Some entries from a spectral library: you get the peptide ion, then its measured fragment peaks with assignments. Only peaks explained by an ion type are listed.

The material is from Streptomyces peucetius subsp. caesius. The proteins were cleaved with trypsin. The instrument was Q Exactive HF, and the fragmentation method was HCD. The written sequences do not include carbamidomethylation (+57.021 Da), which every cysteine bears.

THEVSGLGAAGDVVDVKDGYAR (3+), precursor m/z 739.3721
175.119|34 <y1>; 187.108|10 <internal-VS>; 200.103|10 <internal-GAA>; 211.119|9 <a2>; 239.114|100 <b2>; 244.093|14 <internal-AGD>; 368.156|75 <b3>; 466.242|62 <y4>; 581.270|37 <y5>; 611.280|9 <b6>;
709.366|31 <y6>; 724.361|13 <b7>; 746.871|10 <y15^2>; 781.387|19 <b8>; 808.430|36 <y7>; 852.425|16 <b9>; 875.436|13 <y18^2>; 923.457|50 <b10>; 1022.528|41 <y9>; 1095.516|19 <b12>;
1121.597|17 <y10>; 1293.648|24 <b14>; 1294.649|24 <b14 13C>; 1364.669|20 <y13>; 1435.711|9 <y14>; 1492.730|14 <y15>
Chance of being right: 0.99